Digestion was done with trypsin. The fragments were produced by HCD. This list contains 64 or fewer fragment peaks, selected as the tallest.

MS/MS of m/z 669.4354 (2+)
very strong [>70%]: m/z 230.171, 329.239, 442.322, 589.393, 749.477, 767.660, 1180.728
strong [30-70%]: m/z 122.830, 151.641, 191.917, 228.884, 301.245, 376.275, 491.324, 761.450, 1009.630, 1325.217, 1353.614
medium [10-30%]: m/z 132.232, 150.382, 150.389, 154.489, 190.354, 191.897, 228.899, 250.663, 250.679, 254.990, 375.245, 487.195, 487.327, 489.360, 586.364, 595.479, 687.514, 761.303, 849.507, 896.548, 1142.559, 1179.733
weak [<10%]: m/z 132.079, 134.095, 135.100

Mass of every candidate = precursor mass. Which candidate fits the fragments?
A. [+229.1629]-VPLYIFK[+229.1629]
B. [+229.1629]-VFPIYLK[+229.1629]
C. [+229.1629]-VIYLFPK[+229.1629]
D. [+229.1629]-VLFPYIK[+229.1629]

Final answer: D, [+229.1629]-VLFPYIK[+229.1629]. The b and y ion matches total 3 for A, 5 for B, 5 for C and 10 for D.

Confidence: 95%
Peak labels: [(230.171, "whole tag"), (301.245, "a1"), (329.239, "b1"), (375.245, "y4++"), (376.275, "y1"), (442.322, "b2"), (489.360, "y2"), (589.393, "b3"), (749.477, "y4"), (849.507, "b5"), (896.548, "y5"), (1009.630, "y6")]